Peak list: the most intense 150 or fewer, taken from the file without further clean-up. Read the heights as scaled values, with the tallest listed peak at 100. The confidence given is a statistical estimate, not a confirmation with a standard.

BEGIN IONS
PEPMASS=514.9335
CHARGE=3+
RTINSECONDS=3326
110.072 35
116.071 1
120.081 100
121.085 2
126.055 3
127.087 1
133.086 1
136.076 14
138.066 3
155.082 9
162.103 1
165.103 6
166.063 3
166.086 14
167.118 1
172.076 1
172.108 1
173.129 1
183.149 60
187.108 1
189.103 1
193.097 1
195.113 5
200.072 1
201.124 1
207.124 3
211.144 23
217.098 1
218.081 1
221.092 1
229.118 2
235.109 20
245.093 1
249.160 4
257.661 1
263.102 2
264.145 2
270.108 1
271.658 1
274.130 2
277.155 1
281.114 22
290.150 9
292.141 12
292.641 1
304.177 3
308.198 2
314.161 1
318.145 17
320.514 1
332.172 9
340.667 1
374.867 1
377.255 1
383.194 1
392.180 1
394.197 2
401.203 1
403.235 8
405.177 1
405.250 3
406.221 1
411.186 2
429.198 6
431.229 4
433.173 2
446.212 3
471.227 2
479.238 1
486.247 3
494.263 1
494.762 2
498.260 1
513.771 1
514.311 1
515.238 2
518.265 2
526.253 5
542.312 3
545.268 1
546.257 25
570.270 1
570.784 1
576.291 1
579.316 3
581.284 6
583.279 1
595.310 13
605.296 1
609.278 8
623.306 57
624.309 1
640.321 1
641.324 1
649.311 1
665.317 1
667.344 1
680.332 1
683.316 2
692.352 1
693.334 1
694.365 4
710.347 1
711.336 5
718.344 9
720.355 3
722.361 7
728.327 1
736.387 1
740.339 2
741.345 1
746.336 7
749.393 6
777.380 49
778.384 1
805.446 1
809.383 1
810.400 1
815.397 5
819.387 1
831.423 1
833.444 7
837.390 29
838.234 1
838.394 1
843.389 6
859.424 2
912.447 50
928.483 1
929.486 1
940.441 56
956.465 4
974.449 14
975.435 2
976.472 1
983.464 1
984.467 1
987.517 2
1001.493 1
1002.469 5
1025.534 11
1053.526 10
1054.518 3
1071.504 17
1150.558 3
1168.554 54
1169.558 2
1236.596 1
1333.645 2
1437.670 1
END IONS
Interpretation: PLPPHPGHPGYINF, probability 0.99
Error: +0.5 ppm | Share of listed intensity explained: 41% | Bonds covered: 7 of 13 | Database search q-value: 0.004 | Neutral mass: 1541.779 Da
Ion assignments: 110.072 imm H, 120.081 imm F, 121.085 imm F iso1, 136.076 imm Y, 166.086 y1, 183.149 a2, 211.144 b2, 263.102 y2-NH3, 271.658 b5^2+, 292.141 internal HPG, 308.198 b3, 318.145 internal PGY, 332.172 internal PPH, 377.255 a4, 405.250 b4, 429.198 internal HPGH, 431.229 internal PGYI, 446.212 internal PGHPG, 486.247 internal PPHPG, 494.263 b10^2+, 514.311 a5, 526.253 internal PHPGH, 542.312 b5, 609.278 internal PGHPGY, 623.306 internal PPHPGH, 624.309 internal PPHPGH iso1, 710.347 y6, 805.446 a8, 833.444 b8, 987.517 b10, 1001.493 y9

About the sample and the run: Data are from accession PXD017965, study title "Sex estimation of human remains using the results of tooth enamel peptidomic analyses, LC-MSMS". The sample is from Homo sapiens. The study tests whether LC-MS/MS peptidomics of tooth enamel can estimate the sex of human remains by detecting X- and Y-chromosome amelogenin peptides. Teeth from 23 individuals of different archaeological age, preservation state and tooth generation (deciduous and permanent) were acid-etched and analysed. Two teeth were etched three times in succession; the others were etched once. Sample conditions: material: tooth enamel (archaeological remains). The workflow contained no protease digestion step. For these measurements the instrument was Q Exactive.